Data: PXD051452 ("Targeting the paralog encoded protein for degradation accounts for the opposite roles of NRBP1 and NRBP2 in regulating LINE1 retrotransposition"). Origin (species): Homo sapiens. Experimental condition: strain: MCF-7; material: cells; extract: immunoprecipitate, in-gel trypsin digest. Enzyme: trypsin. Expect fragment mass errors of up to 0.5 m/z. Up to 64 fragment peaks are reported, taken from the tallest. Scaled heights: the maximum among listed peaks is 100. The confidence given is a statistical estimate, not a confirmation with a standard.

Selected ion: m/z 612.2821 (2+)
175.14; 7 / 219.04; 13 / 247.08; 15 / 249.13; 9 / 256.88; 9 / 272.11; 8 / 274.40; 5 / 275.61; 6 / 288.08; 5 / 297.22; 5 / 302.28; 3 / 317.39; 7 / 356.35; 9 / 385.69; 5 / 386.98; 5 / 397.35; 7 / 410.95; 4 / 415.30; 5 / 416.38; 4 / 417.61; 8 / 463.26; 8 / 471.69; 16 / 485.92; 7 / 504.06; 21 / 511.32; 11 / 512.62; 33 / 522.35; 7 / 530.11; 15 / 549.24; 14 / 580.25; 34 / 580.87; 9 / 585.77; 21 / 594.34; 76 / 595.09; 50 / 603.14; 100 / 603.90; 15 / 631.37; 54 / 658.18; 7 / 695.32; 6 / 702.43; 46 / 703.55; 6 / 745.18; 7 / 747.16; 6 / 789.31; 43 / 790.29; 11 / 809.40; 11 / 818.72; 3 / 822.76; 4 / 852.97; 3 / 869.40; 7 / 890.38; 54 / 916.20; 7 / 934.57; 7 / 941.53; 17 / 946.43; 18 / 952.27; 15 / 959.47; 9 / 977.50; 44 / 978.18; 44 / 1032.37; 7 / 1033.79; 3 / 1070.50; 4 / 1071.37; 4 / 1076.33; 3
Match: M(+15.99)VSTSATDE(+14.02)PR (prob. 90%)
Chemical formula: C48H82N14O21S
Calculated mass: 1222.5500 Da
Matched intensity: 47%
Bonds covered: 9 of 10
Protein match: Patatin-like phospholipase domain-containing protein 6 (PNPLA6, Q8IY17)
Residues: 370-380
Observed mass: 1222.550 Da
Order taken from the database: M1-V2
Peak assignments:
175.14	y1
219.04	a2
247.08	b2
272.11	y2
415.30	y3
504.06	b5-H2O
522.35	b5
530.11	y4
603.14	precursor-H2O++
631.37	y5
702.43	y6
703.55	y6 isotope
789.31	y7
790.29	y7 isotope
809.40	b8
890.38	y8
952.27	b9
959.47	y9-H2O
977.50	y9